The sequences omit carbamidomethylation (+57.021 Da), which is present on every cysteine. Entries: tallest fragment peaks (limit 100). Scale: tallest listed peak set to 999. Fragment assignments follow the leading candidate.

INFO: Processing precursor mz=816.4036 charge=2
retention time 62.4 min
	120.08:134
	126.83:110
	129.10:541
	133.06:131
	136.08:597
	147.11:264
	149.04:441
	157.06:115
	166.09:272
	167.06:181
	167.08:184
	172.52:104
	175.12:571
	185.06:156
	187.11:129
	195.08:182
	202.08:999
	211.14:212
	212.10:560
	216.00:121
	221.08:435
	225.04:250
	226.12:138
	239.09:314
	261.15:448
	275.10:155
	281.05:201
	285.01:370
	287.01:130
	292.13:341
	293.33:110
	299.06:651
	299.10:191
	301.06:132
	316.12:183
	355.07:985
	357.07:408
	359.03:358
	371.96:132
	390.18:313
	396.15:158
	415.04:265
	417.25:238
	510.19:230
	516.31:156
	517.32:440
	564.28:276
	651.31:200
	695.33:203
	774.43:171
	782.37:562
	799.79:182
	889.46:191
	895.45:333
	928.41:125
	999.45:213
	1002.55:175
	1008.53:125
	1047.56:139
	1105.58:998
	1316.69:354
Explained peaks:
147.11	y1
261.15	y2
417.25	y4
695.33	y6
782.37	y7
895.45	y8
1008.53	y9
1105.58	y10
1316.69	y12
202.08	b2
316.12	b3
129.10	y1-H2O
185.06	b2-NH3
299.10	b3-NH3
396.15	b4-NH3
510.19	b5-NH3
136.08	Imm-Y
Top candidate: SNNPNPIISYDGVNK, 0.99
Modifications: none
Elemental formula: C70H110N20O25
Calculated mass: 1630.7951 Da
Bonds covered: 10 of 14
From protein: Target of rapamycin complex subunit LST8 (MLST8, Q9BVC4)
Location: 72-86
Species: Homo sapiens
Precursor neutral mass: 1630.793 Da
Residues whose order the peaks leave open: S1-N2, P4-N5, Y10-D11, G12-V13

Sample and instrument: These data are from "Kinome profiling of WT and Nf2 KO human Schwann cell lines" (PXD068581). Sample: Homo sapiens. The proteins were cleaved with trypsin. Acquired on Q Exactive HF with HCD.